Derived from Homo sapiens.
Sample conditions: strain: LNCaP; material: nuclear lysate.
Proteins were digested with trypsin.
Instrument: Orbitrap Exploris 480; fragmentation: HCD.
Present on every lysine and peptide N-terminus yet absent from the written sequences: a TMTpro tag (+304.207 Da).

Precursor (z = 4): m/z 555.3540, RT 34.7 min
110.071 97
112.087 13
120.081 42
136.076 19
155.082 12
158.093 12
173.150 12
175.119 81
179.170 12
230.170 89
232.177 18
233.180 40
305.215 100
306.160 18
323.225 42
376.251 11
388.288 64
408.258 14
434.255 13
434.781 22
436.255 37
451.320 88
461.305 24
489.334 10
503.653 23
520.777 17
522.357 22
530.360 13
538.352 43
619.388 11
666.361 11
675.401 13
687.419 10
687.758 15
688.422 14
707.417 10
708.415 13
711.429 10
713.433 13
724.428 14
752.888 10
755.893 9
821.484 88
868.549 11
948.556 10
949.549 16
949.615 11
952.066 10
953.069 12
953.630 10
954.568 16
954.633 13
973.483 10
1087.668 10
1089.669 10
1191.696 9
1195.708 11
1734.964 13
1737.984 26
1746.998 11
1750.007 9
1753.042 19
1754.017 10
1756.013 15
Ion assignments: {"305.215": "intact tag", "408.258": "a1", "434.781": "b2^2", "436.255": "b1", "451.320": "y1", "538.352": "y2", "724.428": "y3", "821.484": "y4", "868.549": "b2"}
Sequence: MKPKPWSK
Estimated confidence: 99%
Could also be: none
Mods: only the fixed ones | Elemental formula: C79[13C]28H176N16[15N]8O22S | Intensity explained: 28% | Bond coverage: 6 of 7 | Protein match: Large ribosomal subunit protein bL19m (MRPL19, P49406) | Location: 224-231 | Order taken from the database: P3-K4